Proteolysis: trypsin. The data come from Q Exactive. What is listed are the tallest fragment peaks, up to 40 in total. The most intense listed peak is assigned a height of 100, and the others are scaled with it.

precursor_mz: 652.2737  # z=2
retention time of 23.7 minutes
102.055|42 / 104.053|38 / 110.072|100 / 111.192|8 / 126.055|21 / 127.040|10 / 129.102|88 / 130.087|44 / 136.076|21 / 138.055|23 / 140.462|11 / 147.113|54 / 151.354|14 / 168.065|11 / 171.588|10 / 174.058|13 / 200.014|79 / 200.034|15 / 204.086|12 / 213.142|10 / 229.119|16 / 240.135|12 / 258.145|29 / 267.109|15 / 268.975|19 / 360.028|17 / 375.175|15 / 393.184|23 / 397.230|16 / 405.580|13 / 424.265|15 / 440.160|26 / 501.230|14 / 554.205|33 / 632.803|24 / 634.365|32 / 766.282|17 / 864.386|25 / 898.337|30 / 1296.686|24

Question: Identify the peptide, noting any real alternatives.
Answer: (ac)-MEHNTENMQK, 99%

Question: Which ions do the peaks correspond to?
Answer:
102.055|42 Imm-E / 104.053|38 Imm-M / 110.072|100 Imm-H / 111.192|8 unassigned / 126.055|21 unassigned / 127.040|10 unassigned / 129.102|88 y_1-H2O / 130.087|44 y_1-NH3 / 136.076|21 unassigned / 138.055|23 unassigned / 140.462|11 unassigned / 147.113|54 y_1 / 151.354|14 unassigned / 168.065|11 unassigned / 171.588|10 unassigned / 174.058|13 b_1 / 200.014|79 unassigned / 200.034|15 unassigned / 204.086|12 unassigned / 213.142|10 unassigned / 229.119|16 unassigned / 240.135|12 unassigned / 258.145|29 y_2-NH3 / 267.109|15 int EH / 268.975|19 unassigned / 360.028|17 unassigned / 375.175|15 unassigned / 393.184|23 unassigned / 397.230|16 unassigned / 405.580|13 unassigned / 424.265|15 unassigned / 440.160|26 b_3 / 501.230|14 y_8++ / 554.205|33 b_4 / 632.803|24 unassigned / 634.365|32 unassigned / 766.282|17 b_6-H2O / 864.386|25 y_7 / 898.337|30 b_7 / 1296.686|24 unassigned

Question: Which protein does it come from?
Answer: Galactoside ABC transporter permease (mglC, A0A0B7GQ93, Treponema phagedenis), residues 1 to 10.

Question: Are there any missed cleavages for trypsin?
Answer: It has none.